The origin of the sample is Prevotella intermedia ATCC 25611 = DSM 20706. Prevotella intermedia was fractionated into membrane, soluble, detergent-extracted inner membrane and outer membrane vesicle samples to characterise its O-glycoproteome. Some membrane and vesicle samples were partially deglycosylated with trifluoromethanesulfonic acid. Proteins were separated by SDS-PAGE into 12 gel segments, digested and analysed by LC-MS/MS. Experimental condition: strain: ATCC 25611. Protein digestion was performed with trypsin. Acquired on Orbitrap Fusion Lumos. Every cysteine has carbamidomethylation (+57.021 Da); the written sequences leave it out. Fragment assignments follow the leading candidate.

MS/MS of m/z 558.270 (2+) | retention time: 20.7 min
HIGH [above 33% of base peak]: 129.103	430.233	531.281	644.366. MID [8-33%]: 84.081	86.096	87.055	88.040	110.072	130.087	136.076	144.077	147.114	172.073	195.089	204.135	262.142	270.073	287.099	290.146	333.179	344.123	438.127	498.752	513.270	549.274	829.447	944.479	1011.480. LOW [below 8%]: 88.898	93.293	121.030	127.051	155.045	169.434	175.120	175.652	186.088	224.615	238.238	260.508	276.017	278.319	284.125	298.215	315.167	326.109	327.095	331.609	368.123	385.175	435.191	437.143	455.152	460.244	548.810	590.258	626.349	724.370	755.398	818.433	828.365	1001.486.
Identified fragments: 147.114 = y1, 262.142 = y2, 333.179 = y3, 430.233 = y4, 531.281 = y5, 644.366 = y6, 829.447 = y8, 944.479 = y9, 172.073 = b2, 287.099 = b3, 344.123 = b4, 129.103 = y1-H2O, 130.087 = y1-NH3, 315.167 = y3-H2O, 513.270 = y5-H2O, 626.349 = y6-H2O, 755.398 = y7-NH3, 155.045 = b2-NH3, 270.073 = b3-NH3, 326.109 = b4-H2O, 327.095 = b4-NH3, 455.152 = b5-NH3, 87.055 = a1, 144.077 = a2, 549.274 = p-H2O++, 186.088 = int. GQ, 284.125 = int. PAD, 385.175 = int. TPAD, 84.081 = K-NH3 immonium, 86.096 = L/I immonium, 88.040 = D immonium
First choice: NGDGQITPADK (99%)
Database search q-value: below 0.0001
Precursor neutral mass: 1114.525 Da
Residues whose order the peaks leave open: N1-G2